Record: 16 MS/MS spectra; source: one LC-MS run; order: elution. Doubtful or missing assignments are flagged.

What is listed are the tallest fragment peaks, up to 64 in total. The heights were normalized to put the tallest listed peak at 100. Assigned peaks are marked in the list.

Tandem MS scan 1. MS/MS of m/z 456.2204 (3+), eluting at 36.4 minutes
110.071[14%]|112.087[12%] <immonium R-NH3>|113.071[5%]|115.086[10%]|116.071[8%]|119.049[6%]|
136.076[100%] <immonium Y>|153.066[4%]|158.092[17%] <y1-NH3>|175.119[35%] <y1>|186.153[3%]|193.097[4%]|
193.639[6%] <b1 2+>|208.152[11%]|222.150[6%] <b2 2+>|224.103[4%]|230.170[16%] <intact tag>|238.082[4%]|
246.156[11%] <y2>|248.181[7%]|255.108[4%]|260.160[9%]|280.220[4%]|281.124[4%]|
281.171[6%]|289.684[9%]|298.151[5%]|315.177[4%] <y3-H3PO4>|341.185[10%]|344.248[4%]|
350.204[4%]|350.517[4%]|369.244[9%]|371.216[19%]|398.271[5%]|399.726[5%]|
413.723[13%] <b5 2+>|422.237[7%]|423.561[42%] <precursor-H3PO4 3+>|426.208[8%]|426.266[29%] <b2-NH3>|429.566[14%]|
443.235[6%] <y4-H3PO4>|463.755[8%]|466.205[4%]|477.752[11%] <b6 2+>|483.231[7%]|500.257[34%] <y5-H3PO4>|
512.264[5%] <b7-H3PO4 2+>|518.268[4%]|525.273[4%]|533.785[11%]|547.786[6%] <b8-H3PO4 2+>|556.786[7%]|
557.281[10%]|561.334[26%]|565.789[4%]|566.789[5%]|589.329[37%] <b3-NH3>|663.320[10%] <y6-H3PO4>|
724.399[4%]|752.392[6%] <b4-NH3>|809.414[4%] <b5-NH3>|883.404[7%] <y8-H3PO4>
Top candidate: [+229.1629]-RGYYGQS[+79.9663]AR
How sure: 0.99
Also possible: n/a
Modified residues: a TMT 6/10/11-plex tag on the N-terminus and phosphorylation on S7 | Theoretical neutral mass: 1365.6394 Da | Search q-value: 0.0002 | Measured neutral mass: 1365.639 Da

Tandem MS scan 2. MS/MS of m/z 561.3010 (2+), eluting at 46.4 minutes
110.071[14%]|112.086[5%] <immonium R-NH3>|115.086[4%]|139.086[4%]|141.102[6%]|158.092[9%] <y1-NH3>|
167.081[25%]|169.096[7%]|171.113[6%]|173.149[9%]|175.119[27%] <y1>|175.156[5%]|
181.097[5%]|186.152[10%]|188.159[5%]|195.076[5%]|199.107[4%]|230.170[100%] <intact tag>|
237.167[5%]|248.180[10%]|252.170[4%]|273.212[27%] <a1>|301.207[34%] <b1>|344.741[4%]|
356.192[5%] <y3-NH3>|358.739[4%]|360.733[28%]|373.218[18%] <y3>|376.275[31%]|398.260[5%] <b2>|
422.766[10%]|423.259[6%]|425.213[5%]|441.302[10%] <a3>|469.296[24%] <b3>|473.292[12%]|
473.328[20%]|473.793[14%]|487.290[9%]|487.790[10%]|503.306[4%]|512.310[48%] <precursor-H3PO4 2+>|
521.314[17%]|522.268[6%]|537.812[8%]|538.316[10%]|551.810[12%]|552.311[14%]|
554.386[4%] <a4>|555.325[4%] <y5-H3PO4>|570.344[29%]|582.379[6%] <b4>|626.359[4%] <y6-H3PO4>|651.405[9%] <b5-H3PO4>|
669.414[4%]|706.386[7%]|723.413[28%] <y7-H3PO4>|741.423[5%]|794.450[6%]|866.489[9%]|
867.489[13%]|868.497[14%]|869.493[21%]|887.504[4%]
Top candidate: [+229.1629]-APALS[+79.9663]PTR
How sure: 0.80
Also possible: something else [0.20]
Measured neutral mass: 1120.587 Da

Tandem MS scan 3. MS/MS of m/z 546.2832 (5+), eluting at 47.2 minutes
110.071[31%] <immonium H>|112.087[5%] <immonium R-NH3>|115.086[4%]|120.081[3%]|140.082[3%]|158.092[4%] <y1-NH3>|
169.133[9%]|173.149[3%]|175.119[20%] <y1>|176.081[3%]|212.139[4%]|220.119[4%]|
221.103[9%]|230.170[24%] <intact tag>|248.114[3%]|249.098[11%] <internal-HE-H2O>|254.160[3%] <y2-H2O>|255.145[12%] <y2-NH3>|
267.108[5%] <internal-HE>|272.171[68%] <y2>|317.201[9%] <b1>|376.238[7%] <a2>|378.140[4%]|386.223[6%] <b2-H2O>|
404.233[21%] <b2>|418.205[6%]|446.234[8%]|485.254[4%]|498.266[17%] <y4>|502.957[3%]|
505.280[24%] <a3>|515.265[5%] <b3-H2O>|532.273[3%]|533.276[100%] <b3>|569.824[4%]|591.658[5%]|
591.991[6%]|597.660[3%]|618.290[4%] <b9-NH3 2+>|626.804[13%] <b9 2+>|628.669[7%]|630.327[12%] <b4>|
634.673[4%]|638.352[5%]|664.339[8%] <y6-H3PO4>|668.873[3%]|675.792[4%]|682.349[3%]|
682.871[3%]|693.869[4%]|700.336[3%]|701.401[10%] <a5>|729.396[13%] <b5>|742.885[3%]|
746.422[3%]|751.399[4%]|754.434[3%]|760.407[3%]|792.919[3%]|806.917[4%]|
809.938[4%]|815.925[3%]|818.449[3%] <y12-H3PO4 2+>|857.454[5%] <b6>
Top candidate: [+229.1629]-SSEPVQHEESIRK[+229.1629]PS[+79.9663]PEPR
How sure: 0.70
Also possible: [+229.1629]-SSEPVQHEES[+79.9663]IRK[+229.1629]PSPEPR [0.30]
The doubt is over which residue is modified.
Measured neutral mass: 2726.380 Da

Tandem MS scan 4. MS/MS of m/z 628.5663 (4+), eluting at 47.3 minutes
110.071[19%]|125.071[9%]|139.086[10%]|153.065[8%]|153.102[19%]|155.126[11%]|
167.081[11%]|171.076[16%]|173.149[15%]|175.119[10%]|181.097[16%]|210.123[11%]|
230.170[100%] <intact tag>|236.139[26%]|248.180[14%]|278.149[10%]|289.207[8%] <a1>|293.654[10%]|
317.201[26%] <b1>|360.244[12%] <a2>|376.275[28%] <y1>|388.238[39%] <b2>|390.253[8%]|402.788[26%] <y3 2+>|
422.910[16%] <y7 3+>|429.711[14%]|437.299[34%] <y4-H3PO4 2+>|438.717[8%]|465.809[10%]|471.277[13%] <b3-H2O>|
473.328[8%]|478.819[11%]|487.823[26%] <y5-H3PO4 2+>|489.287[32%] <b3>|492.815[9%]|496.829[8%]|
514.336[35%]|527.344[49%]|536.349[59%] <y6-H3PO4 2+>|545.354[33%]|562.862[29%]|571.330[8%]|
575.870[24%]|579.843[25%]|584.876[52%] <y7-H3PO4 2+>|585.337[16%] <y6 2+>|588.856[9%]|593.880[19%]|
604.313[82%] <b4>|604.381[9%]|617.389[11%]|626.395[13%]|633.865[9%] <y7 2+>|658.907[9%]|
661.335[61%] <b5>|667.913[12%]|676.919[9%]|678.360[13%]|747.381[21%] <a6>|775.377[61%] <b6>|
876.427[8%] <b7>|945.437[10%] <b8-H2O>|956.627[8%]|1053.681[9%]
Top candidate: [+229.1629]-SATDGNTSTT[+79.9663]PPTS[+79.9663]AK[+229.1629]K[+229.1629]
How sure: 0.65
Also possible: [+229.1629]-SATDGNTS[+79.9663]TTPPTS[+79.9663]AK[+229.1629]K[+229.1629] [0.20]; [+229.1629]-SATDGNTST[+79.9663]TPPTS[+79.9663]AK[+229.1629]K[+229.1629] [0.10]
The doubt is over which residue is modified.
Measured neutral mass: 2510.236 Da

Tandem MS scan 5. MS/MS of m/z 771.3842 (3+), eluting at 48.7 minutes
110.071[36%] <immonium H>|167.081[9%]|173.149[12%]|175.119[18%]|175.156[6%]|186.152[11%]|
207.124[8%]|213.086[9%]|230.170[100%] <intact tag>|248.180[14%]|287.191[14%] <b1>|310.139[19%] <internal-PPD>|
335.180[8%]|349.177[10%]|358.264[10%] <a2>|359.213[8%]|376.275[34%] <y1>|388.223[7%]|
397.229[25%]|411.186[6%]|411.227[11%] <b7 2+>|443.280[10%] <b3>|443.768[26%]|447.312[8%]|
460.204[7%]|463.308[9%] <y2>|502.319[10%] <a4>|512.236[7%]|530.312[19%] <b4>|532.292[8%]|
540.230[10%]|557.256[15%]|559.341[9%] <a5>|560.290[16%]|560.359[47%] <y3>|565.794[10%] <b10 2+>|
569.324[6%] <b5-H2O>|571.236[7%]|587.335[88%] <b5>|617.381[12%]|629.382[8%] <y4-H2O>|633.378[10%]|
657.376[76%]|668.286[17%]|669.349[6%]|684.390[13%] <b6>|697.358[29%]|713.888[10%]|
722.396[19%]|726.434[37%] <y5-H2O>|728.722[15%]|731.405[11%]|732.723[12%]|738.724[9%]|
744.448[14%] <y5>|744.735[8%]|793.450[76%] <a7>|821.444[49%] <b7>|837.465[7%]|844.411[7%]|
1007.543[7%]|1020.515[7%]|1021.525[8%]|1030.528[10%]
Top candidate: [+229.1629]-GVGSGPHPPDT[+79.9663]QQPSPSK[+229.1629] isolated at M+1
How sure: 0.90
Also possible: n/a
Modified residues: a TMT 6/10/11-plex tag on the N-terminus, phosphorylation on T11 and a TMT 6/10/11-plex tag on K18 | Theoretical neutral mass: 2310.1411 Da | Measured neutral mass: 2311.131 Da (M+1 peak)

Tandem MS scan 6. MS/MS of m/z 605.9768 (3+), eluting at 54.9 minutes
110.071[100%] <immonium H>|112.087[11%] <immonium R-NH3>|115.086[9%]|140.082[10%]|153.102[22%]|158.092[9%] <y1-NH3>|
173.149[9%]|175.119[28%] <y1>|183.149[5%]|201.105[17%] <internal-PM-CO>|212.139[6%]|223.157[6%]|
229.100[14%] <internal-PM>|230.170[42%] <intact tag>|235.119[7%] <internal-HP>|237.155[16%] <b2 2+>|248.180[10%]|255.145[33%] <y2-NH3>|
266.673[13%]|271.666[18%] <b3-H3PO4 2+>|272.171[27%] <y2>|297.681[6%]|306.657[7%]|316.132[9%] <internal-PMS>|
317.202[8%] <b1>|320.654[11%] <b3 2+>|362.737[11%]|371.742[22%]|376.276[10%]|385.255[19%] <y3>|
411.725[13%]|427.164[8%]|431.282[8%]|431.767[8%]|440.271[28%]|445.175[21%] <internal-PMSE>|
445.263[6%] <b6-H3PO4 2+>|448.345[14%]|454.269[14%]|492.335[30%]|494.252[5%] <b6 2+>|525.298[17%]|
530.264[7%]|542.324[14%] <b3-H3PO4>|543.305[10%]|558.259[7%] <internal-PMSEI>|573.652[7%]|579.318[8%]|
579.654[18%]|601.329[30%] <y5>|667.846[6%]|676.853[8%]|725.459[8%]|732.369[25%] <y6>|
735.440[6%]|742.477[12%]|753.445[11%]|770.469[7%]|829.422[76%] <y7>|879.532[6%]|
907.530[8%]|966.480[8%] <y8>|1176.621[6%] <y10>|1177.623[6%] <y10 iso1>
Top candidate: [+229.1629]-SRS[+79.9663]PLHPMSEIPR
How sure: 0.99
Also possible: n/a
Modified residues: a TMT 6/10/11-plex tag on the N-terminus and phosphorylation on S3 | Theoretical neutral mass: 1814.9065 Da | Measured neutral mass: 1814.909 Da

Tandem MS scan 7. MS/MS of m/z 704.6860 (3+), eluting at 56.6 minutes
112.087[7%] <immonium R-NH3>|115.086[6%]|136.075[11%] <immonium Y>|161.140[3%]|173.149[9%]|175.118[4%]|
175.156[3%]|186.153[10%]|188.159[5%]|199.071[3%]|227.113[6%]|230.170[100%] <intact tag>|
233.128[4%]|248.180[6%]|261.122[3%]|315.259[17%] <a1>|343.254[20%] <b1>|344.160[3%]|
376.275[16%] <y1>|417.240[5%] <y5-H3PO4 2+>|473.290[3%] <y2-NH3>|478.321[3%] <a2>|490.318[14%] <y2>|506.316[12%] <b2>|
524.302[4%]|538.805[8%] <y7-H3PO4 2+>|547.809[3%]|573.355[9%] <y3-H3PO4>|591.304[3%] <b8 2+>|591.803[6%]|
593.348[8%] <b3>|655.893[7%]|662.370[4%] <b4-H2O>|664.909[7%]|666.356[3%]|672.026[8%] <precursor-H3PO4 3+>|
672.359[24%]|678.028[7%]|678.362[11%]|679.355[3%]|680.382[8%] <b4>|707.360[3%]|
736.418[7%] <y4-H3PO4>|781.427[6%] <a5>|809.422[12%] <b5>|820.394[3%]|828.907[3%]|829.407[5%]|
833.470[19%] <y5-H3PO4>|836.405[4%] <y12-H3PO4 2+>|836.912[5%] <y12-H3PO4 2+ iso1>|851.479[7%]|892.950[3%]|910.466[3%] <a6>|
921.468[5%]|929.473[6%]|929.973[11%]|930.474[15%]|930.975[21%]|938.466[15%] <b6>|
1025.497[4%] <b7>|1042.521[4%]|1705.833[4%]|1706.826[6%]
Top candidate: [+229.1629]-LYSSEESRPYT[+79.9663]NK[+229.1629]
How sure: 0.99
Also possible: n/a
Modified residues: a TMT 6/10/11-plex tag on the N-terminus, phosphorylation on T11 and a TMT 6/10/11-plex tag on K13 | Theoretical neutral mass: 2111.0342 Da | Measured neutral mass: 2111.036 Da

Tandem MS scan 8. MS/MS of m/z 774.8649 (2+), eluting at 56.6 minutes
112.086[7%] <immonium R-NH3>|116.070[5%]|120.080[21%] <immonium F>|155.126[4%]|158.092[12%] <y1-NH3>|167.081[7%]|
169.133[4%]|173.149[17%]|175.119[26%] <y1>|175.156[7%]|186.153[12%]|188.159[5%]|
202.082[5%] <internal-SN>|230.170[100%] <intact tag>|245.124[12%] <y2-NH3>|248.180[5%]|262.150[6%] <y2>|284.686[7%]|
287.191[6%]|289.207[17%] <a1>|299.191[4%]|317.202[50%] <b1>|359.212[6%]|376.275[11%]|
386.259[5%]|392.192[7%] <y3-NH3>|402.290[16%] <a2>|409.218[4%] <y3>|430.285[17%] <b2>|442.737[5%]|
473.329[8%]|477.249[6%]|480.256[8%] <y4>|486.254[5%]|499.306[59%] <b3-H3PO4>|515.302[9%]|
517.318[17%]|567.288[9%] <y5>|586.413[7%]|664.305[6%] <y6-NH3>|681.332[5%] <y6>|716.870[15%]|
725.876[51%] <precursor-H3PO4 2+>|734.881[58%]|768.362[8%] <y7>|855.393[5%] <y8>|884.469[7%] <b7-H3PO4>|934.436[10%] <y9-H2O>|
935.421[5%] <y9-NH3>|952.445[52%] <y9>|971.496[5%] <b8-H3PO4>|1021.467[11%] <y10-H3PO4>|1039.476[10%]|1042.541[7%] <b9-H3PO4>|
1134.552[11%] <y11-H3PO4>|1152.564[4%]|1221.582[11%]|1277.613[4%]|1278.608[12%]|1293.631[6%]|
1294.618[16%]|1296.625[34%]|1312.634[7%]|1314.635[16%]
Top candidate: [+229.1629]-SLS[+79.9663]PSSNSAFSR
How sure: 0.99
Also possible: n/a
Modified residues: a TMT 6/10/11-plex tag on the N-terminus and phosphorylation on S3 | Theoretical neutral mass: 1547.7184 Da | Measured neutral mass: 1547.715 Da

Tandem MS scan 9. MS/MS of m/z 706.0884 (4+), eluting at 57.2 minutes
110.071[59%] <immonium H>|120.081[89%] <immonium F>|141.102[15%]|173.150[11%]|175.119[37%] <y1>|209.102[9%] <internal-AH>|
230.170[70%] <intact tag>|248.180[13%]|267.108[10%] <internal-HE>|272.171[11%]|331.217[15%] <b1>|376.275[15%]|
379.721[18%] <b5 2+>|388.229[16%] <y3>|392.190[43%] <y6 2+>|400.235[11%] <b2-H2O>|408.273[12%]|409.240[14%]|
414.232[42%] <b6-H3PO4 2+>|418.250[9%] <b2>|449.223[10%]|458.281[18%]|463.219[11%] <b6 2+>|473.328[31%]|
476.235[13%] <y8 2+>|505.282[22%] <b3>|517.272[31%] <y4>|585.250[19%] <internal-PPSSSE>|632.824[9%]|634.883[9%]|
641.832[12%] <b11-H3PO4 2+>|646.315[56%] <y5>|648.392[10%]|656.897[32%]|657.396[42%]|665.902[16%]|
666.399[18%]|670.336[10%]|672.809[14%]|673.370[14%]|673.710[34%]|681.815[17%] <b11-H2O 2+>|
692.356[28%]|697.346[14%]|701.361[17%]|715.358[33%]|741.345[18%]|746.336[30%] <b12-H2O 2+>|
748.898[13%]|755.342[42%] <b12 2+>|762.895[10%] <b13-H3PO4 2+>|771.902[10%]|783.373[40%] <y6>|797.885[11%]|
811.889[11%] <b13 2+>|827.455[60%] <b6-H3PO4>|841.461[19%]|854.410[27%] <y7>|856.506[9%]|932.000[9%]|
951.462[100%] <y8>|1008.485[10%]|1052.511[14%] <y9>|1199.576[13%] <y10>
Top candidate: [+229.1629]-TSSPRS[+79.9663]PPSSSEIFTPAHEENVR
How sure: 0.98
Also possible: n/a
Modified residues: a TMT 6/10/11-plex tag on the N-terminus and phosphorylation on S6 | Theoretical neutral mass: 2820.3283 Da | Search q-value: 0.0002 | Measured neutral mass: 2820.324 Da

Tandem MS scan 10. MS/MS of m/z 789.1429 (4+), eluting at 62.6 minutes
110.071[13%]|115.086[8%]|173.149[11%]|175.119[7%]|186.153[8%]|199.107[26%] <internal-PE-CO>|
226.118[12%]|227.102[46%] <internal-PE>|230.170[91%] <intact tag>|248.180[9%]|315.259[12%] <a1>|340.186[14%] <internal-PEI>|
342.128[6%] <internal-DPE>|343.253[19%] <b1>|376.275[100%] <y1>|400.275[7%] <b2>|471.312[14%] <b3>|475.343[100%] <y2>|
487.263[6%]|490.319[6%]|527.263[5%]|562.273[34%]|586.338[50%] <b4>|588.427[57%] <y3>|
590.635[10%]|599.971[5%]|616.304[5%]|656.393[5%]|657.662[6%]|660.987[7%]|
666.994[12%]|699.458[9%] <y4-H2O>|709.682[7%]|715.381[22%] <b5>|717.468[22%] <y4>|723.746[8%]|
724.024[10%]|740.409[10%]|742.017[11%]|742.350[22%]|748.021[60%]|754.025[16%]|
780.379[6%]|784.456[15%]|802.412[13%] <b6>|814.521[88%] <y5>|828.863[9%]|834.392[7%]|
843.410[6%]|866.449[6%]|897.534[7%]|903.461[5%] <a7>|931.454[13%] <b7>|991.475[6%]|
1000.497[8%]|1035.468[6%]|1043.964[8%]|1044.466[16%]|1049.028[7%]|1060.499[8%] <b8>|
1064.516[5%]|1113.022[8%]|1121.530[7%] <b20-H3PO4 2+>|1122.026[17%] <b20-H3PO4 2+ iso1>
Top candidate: [+229.1629]-LGADESEEEGRRGSLS[+79.9663]NAGDPEIVK[+229.1629]
How sure: 0.55
Also possible: [+229.1629]-LGADESEEEGRRGS[+79.9663]LSNAGDPEIVK[+229.1629] [0.45]
The doubt is over which residue is modified.
Measured neutral mass: 3152.542 Da

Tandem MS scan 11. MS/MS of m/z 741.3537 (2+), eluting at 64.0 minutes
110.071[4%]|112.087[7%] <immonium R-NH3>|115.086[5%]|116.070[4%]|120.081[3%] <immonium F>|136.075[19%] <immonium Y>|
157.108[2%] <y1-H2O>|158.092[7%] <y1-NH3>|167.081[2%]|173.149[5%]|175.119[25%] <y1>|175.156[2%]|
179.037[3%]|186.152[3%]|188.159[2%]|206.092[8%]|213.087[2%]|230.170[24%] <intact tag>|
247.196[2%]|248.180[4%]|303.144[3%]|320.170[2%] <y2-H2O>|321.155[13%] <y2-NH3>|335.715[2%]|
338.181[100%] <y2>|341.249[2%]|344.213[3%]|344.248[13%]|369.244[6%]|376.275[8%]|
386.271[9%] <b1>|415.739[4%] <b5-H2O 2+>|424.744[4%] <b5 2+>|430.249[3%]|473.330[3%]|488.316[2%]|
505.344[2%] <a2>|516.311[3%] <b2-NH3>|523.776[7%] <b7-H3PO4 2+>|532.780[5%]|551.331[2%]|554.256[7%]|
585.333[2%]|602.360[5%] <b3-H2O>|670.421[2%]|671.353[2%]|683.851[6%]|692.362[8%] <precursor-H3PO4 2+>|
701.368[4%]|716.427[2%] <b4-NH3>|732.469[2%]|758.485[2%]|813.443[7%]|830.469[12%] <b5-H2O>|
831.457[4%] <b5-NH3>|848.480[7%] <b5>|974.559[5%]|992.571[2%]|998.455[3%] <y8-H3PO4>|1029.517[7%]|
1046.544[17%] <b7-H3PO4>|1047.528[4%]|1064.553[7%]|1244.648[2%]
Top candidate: [+229.1629]-RFSLDT[+79.9663]DYR
How sure: 0.80
Also possible: [+229.1629]-RFS[+79.9663]LDTDYR [0.15]
The doubt is over which residue is modified.
Measured neutral mass: 1480.693 Da

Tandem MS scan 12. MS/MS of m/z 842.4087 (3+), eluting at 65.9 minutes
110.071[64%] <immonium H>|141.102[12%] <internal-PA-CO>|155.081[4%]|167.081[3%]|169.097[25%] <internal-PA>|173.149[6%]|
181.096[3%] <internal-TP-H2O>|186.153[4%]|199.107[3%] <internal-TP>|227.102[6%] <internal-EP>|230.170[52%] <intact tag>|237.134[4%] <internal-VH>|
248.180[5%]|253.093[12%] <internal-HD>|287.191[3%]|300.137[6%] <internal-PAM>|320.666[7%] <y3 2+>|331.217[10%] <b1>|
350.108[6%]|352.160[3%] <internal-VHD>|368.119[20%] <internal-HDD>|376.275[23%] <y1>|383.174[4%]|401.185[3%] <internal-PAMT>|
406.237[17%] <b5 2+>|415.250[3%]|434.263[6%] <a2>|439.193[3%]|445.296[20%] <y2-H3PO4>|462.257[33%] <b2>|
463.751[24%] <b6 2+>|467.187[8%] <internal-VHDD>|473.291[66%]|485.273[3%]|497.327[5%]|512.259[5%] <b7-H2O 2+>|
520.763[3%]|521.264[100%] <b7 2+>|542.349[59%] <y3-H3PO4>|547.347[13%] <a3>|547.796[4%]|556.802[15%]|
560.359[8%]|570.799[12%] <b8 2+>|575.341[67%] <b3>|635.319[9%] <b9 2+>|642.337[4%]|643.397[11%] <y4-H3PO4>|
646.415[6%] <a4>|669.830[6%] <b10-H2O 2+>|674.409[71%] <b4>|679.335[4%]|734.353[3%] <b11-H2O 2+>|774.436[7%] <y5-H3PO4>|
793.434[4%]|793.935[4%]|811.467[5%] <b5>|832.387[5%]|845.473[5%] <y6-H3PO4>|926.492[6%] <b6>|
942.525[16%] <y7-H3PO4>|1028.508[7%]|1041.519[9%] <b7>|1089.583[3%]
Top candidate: [+229.1629]-TMIVHDDVESEPAMTPS[+79.9663]K[+229.1629]
How sure: 0.95
Also possible: n/a
Modified residues: a TMT 6/10/11-plex tag on the N-terminus, phosphorylation on S17 and a TMT 6/10/11-plex tag on K18 | Theoretical neutral mass: 2524.1996 Da | Measured neutral mass: 2524.204 Da

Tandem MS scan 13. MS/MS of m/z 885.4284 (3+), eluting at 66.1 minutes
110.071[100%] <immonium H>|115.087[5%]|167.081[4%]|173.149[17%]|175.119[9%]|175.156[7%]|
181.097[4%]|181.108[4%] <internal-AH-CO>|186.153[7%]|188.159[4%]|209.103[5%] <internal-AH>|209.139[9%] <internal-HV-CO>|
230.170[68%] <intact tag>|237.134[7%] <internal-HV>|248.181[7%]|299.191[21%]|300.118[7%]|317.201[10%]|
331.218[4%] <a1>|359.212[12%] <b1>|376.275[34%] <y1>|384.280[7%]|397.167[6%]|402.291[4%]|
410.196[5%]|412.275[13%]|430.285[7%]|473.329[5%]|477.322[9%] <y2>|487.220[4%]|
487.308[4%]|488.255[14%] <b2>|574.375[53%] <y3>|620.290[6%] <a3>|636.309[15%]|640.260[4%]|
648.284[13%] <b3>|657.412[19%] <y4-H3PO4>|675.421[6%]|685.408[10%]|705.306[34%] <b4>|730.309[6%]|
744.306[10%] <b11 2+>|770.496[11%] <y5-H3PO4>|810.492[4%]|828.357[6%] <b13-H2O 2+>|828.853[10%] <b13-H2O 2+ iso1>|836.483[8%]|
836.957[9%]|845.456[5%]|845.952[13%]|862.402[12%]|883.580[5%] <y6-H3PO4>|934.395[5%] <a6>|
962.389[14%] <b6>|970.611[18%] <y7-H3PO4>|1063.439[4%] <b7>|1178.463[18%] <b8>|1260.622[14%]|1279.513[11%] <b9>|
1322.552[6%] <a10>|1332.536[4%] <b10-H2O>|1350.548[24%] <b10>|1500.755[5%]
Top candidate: [+229.1629]-EEC[+57.0215]GPC[+57.0215]TDTAHVSLIT[+79.9663]PTK[+229.1629]
How sure: 0.85
Also possible: [+229.1629]-EEC[+57.0215]GPC[+57.0215]TDTAHVS[+79.9663]LITPTK[+229.1629] [0.10]
The doubt is over which residue is modified.
Modified residues: a TMT 6/10/11-plex tag on the N-terminus, carbamidomethylation on C3, carbamidomethylation on C6, phosphorylation on T16 and a TMT 6/10/11-plex tag on K19 | Theoretical neutral mass: 2653.2535 Da | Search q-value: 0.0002 | Measured neutral mass: 2653.263 Da

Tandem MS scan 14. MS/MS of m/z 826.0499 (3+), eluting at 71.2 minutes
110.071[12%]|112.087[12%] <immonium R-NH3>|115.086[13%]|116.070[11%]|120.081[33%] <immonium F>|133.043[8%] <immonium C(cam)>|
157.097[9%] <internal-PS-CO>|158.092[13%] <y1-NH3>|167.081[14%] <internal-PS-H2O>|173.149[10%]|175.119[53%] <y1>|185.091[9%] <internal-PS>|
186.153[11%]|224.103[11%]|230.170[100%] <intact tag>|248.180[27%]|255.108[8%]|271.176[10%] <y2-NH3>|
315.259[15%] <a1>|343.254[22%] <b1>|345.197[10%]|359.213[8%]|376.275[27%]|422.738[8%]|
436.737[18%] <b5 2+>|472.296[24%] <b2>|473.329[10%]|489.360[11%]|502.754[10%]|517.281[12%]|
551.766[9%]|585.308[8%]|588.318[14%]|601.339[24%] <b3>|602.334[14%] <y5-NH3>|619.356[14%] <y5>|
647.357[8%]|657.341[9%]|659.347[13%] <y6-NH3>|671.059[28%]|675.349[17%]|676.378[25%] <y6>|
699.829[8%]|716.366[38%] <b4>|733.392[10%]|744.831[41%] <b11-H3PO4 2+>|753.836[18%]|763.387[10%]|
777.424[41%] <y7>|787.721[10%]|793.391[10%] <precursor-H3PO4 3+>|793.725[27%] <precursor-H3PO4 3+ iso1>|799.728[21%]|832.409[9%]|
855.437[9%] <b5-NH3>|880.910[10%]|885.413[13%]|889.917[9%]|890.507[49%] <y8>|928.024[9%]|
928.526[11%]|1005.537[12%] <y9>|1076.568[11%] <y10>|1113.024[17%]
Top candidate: [+229.1629]-IEEDRC[+57.0215]SNS[+79.9663]ADITGPSFIR
How sure: 0.65
Also possible: [+229.1629]-IEEDRC[+57.0215]S[+79.9663]NSADITGPSFIR [0.35]
The doubt is over which residue is modified.
Measured neutral mass: 2475.128 Da

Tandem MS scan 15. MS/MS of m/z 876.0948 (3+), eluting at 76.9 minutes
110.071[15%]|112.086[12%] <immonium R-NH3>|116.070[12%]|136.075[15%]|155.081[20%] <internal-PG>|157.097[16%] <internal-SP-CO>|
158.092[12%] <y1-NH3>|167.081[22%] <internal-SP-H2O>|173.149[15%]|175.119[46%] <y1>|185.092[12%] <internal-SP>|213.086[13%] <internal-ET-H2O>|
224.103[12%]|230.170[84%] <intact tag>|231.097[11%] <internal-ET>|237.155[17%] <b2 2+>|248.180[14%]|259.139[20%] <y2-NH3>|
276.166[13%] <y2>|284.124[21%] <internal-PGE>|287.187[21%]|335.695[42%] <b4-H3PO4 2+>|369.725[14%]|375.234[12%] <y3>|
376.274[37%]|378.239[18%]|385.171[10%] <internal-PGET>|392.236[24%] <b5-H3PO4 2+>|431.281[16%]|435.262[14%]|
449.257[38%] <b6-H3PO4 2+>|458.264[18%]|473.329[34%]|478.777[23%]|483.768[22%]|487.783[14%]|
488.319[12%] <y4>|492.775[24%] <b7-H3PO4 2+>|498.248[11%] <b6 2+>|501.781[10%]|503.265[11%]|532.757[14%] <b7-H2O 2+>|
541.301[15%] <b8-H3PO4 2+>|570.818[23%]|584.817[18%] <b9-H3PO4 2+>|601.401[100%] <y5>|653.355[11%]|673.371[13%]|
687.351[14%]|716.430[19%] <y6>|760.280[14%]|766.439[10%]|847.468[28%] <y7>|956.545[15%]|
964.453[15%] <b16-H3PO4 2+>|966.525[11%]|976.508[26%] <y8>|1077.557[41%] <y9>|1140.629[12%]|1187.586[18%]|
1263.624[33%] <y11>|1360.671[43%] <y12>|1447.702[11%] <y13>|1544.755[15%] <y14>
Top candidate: [+229.1629]-SRQS[+79.9663]LNSPSPGETEMDLLVTR
How sure: 0.90
Also possible: [+229.1629]-S[+79.9663]RQSLNSPSPGETEMDLLVTR [0.10]
The doubt is over which residue is modified.
Modified residues: a TMT 6/10/11-plex tag on the N-terminus and phosphorylation on S4 | Theoretical neutral mass: 2625.2672 Da | Measured neutral mass: 2625.263 Da

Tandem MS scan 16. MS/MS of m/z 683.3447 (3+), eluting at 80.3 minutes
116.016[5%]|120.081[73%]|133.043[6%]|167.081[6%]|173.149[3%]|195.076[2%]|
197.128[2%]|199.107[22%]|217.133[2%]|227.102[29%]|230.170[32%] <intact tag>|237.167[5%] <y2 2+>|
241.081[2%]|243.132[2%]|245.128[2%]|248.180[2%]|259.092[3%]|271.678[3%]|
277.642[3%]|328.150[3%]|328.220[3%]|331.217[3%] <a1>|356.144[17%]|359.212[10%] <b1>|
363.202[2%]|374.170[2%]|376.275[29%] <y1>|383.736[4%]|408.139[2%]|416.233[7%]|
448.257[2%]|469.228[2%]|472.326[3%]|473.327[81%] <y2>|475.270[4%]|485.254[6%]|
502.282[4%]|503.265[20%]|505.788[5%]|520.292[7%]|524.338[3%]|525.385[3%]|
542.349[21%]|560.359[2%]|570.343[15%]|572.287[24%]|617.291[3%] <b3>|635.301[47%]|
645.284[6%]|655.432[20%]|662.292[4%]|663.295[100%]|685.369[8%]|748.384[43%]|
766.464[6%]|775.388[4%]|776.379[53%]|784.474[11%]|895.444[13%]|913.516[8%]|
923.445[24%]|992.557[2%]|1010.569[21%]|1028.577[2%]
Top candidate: [+229.1629]-EEEK[+229.1629]S[+79.9663]PVS[+79.9663]APK[+229.1629]
How sure: 0.80
Also possible: something else [0.20]
Measured neutral mass: 2047.012 Da

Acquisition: The analysed material came from Homo sapiens. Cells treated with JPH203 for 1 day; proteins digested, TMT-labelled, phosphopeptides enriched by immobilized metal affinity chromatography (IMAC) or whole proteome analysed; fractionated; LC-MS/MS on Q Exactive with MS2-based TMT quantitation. Proteins were cut into peptides with trypsin. The peptides were measured on Q Exactive.